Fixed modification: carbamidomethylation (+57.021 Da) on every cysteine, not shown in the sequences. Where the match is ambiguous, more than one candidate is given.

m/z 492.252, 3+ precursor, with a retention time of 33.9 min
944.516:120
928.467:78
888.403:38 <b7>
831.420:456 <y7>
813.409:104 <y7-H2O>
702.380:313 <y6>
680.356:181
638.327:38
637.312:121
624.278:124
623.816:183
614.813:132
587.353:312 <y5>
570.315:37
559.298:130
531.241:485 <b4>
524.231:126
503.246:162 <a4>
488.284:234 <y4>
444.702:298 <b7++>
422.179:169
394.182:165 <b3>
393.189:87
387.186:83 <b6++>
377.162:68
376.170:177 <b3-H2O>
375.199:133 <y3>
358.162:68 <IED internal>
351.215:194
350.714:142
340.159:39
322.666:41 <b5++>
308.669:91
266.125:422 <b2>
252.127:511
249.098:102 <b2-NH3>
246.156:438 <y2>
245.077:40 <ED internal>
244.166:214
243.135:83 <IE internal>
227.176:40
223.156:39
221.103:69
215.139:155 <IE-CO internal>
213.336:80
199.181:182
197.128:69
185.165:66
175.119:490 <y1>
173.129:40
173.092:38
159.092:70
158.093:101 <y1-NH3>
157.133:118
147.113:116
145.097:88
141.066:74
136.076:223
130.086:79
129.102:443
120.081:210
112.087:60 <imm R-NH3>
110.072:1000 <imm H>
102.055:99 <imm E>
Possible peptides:
1) HQQHIEDVLEAR 99%
Calculated monoisotopic mass: 1473.7324 Da | Backbone bonds with an ion: 10 of 11 | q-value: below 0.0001 | Source protein: Uncharacterized protein (DPMN_013181, A0A9D4N6X1) | Species: Dreissena polymorpha | Order not fixed by the main ion series: H1-Q2

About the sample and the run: Biological source: Dreissena polymorpha. The peptides come from proteins digested with trypsin. Acquisition was done on Q Exactive.